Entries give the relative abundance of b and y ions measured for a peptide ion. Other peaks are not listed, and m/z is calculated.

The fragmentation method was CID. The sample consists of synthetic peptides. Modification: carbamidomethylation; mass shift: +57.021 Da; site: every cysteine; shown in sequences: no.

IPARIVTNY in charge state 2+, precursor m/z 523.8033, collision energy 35
182.0812	228	y1
211.1441	99	b2
282.1812	47	b3
296.1241	167	y2
376.2449	15	b7++
383.2163	18	y6++
397.1718	319	y3
418.7349	186	y7++
438.2823	81	b4
467.2613	999	y8++
496.2402	95	y4
551.3664	91	b5
609.3243	50	y5
650.4348	568	b6
751.4825	365	b7
765.4254	28	y6
836.4625	452	y7
865.5254	278	b8
933.5153	196	y8

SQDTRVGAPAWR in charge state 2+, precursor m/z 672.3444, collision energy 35
216.0979	6	b2
329.1770	2	y6++
331.1248	6	b3
344.1747	16	b6++
361.1983	7	y2
372.6854	3	b7++
378.7112	2	y7++
408.2039	2	b8++
432.1725	7	b4
432.2354	7	y3
456.7303	21	b9++
456.7617	21	y8++
492.2489	9	b10++
507.2856	999	y9++
529.2881	64	y4
564.7991	25	y10++
585.2885	8	b11++
588.2736	34	b5
600.3253	19	y5
657.3467	116	y6
687.3420	7	b6
744.3635	11	b7
756.4152	95	y7
815.4006	60	b8
912.4534	3	b9
912.5162	3	y8
983.4905	43	b10
1013.5639	1	y9
1128.5908	2	y10
1169.5698	52	b11
1256.6494	1	y11

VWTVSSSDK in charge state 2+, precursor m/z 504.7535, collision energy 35
147.1128	2	y1
218.6055	1	y4++
262.1216	4	y5++
262.1397	4	y2
286.1550	411	b2
311.6558	1	y6++
349.1718	11	y3
362.1796	4	y7++
387.2027	62	b3
436.2038	26	y4
455.2193	26	y8++
486.2711	47	b4
523.2358	98	y5
573.3031	9	b5
622.3043	120	y6
660.3351	5	b6
723.3519	999	y7
747.3672	2	b7
862.3941	9	b8
909.4312	36	y8

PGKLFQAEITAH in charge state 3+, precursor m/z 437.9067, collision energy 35
155.0815	43	b2
156.0768	526	y1
164.5844	4	y3++
221.1264	34	y4++
227.1139	149	y2
272.1681	45	b5++
283.1765	126	b3
285.6477	19	y5++
321.1663	61	y6++
328.1616	547	y3
336.1974	133	b6++
371.7159	183	b7++
385.1956	67	y7++
396.2605	89	b4
441.2456	35	y4
458.7298	49	y8++
492.7793	83	b9++
515.2719	24	y9++
543.3031	234	b10++
543.3289	234	b5
570.2882	759	y5
578.8217	377	b11++
579.3193	322	y10++
607.8300	999	y11++
641.3253	738	y6
671.3875	146	b6
742.4246	95	b7
769.3839	36	y7
871.4672	61	b8
916.4523	11	y8
984.5513	14	b9
1029.5364	31	y9

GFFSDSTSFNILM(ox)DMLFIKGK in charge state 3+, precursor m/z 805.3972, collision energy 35
332.2292	50	y3
352.1656	123	b3
353.2365	31	y6++
418.7568	66	y7++
439.1976	95	b4
549.7880	18	y9++
554.2245	117	b5
592.3817	55	y5
641.2566	86	b6
719.8935	124	y12++
742.3043	82	b7
793.4277	783	y13++
829.3363	35	b8
836.9437	236	y14++
887.4675	370	y15++
930.9835	800	y16++
951.5332	35	y8
988.4970	746	y17++
1098.5686	41	y9
1106.0287	999	b19++
1134.5394	67	b20++
1211.6527	17	y10
1438.7797	16	y12
1463.6511	59	b13

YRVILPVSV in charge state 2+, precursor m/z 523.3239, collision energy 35
205.1183	380	y2
266.6657	1	b4++
304.1867	9	y3
320.1717	14	b2
323.2078	1	b5++
371.7342	62	b6++
401.2395	864	y4
419.2401	22	b3
421.2683	94	b7++
464.7844	984	b8++
514.3235	553	y5
532.3242	176	b4
627.4076	10	y6
645.4083	999	b5
726.4760	14	y7
742.4610	8	b6
841.5294	858	b7
928.5615	120	b8

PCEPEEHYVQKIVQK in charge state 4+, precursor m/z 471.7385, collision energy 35
138.0893	3	y2++
147.1128	68	y1
244.1656	192	y4++
258.0907	316	b2
275.1714	81	y2
308.2130	76	y5++
372.2423	33	y6++
374.2398	721	y3
381.5609	434	y9+++
387.1333	582	b3
421.7766	172	y7++
424.5751	507	y10+++
440.1687	388	b7++
466.5433	21	b11+++
467.5893	4	y11+++
484.1860	72	b4
487.3239	549	y4
499.9402	446	y12+++
503.3082	631	y8++
504.2380	634	b12+++
521.7004	197	b8++
537.2608	999	b13+++
542.9544	90	y13+++
571.2346	800	b9++
571.8376	800	y9++
579.9470	322	b14+++
596.2979	598	y14+++
613.2286	628	b5
615.4188	376	y5
635.2639	705	b10++
636.3589	295	y10++
699.3113	505	b11++
742.2712	164	b6
743.4774	113	y6
749.4066	718	y12++
755.8534	116	b12++
805.3876	39	b13++
842.5458	25	y7
869.4169	2	b14++
879.3301	45	b7
1005.6091	27	y8
1042.3934	23	b8
1141.4619	64	b9
1142.6681	33	y9
1269.5205	31	b10
1271.7107	5	y10

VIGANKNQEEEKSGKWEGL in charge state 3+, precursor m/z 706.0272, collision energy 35
213.1598	12	b2
270.1812	12	b3
292.1818	1	b6++
318.1660	4	y3
341.2183	7	b4
345.1845	2	y6++
349.2032	3	b7++
413.2325	2	b8++
452.7480	32	y8++
455.2613	8	b5
477.7538	3	b9++
504.2453	18	y4
517.2693	56	y9++
542.2751	12	b10++
581.7906	20	y10++
583.3562	12	b6
606.7964	12	b11++
632.3402	33	y5
646.3119	12	y11++
670.8439	25	b12++
689.3617	59	y6
697.3992	55	b7
714.3599	13	b13++
767.3626	48	y13++
776.3937	130	y7
806.9181	58	b15++
825.4577	8	b8
831.4101	54	y14++
888.4316	133	y15++
899.9578	50	b16++
904.4887	38	y8
923.9501	45	y16++
952.4609	999	y17++
954.5003	52	b9
964.4791	51	b17++
992.9898	19	b18++
1009.0029	40	y18++
1033.5312	23	y9
1083.5430	29	b10
1162.5739	16	y10
1212.5854	25	b11
1291.6165	6	y11
1340.6804	2	b12
1419.6750	1	y12
1533.7180	5	y13
1661.8130	1	y14

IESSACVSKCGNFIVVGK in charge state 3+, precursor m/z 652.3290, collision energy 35
204.1343	10	y2
243.1339	75	b2
258.1812	1	y5++
303.2027	16	y3
330.1660	10	b3
402.2711	15	y4
417.1980	2	b4
417.2476	2	y8++
481.7342	5	b9++
488.2351	11	b5
497.2629	9	y9++
515.3552	26	y5
561.3104	28	y10++
561.7495	28	b10++
590.2603	11	b11++
604.8264	38	y11++
647.2817	1	b12++
648.2657	1	b6
662.4236	20	y6
720.8159	15	b13++
734.3760	69	y13++
747.3342	12	b7
769.8945	49	y14++
776.4665	12	y7
777.3580	14	b14++
813.4105	75	y15++
826.8922	23	b15++
833.4880	15	y8
834.3662	9	b8
856.9266	999	y16++
876.4264	24	b16++
904.9371	3	b17++
921.4479	143	y17++
962.4612	7	b9
993.5186	18	y9
1121.6135	1	y10
1122.4918	1	b10
1179.5133	1	b11
1208.6456	2	y11

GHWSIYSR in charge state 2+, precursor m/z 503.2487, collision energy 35
175.1190	7	y1
195.0876	378	b2
262.1510	17	y2
372.6768	1	b6++
381.1670	263	b3
406.2085	3	y6++
416.1928	1	b7++
425.2143	119	y3
468.1990	52	b4
474.7379	40	y7++
538.2984	88	y4
581.2831	24	b5
625.3304	511	y5
744.3464	22	b6
811.4097	999	y6
831.3784	10	b7

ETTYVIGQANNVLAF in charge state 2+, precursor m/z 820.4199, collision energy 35
237.1234	30	y2
332.1452	16	b3
350.2074	25	y3
449.2758	65	y4
495.2086	54	b4
563.3188	30	y5
594.2770	264	b5
677.3617	140	y6
707.3610	584	b6
748.3988	434	y7
764.3825	129	b7
876.4574	81	y8
892.4411	359	b8
933.4789	999	y9
963.4782	169	b9
1046.5629	816	y10
1077.5211	47	b10
1145.6313	147	y11
1191.5641	94	b11
1290.6324	345	b12
1308.6947	19	y12
1403.7166	239	b13
1474.7537	32	b14

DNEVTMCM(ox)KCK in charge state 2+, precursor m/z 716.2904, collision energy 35
230.0771	145	b2
307.1435	151	y2
359.1198	352	b3
435.2384	49	y3
437.1761	12	y6++
458.1881	105	b4
487.7000	75	y7++
537.2341	322	y8++
559.2358	100	b5
582.2738	92	y4
601.7554	198	y9++
643.2376	9	b10++
658.7769	969	y10++
690.2763	64	b6
742.3044	216	y5
850.3069	13	b7
873.3450	308	y6
974.3926	999	y7
997.3423	19	b8
1073.4611	221	y8
1125.4374	41	b9
1202.5037	31	y9
1285.4680	96	b10

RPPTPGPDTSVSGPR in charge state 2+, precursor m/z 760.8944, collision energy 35
254.1611	40	b2
272.1717	41	y2
329.1932	33	y3
351.2139	9	b3
416.2252	13	y4
452.2616	66	b4
458.2302	32	y9++
460.2352	8	b9++
515.2936	49	y5
535.2673	36	y11++
549.3143	12	b5
553.2855	6	b11++
602.3256	30	y6
606.3358	65	b6
625.3122	14	b13++
634.3175	3	y13++
673.8386	31	b14++
682.8439	375	y14++
703.3734	999	y7
703.3886	999	b7
818.4003	748	y8
818.4155	748	b8
915.4531	46	y9
919.4632	20	b9
972.4745	31	y10
1006.4952	42	b10
1069.5272	179	y11
1105.5636	88	b11
1170.5750	28	y12
1192.5957	63	b12
1249.6172	89	b13
1267.6277	100	y13
1346.6699	31	b14
1364.6804	179	y14